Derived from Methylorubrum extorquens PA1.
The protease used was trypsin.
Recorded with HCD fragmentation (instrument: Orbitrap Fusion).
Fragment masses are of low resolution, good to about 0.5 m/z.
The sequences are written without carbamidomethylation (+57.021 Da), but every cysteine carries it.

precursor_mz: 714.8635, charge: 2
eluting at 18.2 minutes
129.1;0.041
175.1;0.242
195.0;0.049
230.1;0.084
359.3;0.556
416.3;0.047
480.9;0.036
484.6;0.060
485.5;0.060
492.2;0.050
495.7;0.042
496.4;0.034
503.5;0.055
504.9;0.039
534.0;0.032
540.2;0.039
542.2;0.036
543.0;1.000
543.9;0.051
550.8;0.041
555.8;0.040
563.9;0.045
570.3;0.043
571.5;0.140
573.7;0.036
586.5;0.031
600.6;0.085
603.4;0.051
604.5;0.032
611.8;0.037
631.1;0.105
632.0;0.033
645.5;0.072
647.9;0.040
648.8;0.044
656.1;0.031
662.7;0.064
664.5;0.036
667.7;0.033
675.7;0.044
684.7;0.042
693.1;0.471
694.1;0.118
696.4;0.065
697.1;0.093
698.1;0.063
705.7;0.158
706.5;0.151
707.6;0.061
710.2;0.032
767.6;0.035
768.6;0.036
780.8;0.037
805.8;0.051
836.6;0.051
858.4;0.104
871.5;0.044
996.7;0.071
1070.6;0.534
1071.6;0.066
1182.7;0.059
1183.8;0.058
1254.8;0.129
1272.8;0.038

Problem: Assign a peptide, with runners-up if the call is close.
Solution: {"TQDATQGRPDIAR": "very high, 99%"}

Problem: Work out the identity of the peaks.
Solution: {"175.1": "y1", "359.3": "y3", "571.5": "y5", "543.0": "y10^2+", "600.6": "y11^2+", "664.5": "y12^2+", "230.1": "b2", "416.3": "b4", "645.5": "b6", "858.4": "b8", "1070.6": "b10", "1254.8": "b12", "1182.7": "y11-17", "705.7": "precursor-18^2+", "1071.6": "b10 13C"}

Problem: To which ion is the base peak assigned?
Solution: That peak, m/z 543.0, is y10^2+: the last 10 residues (ATQGRPDIAR), charge 2+.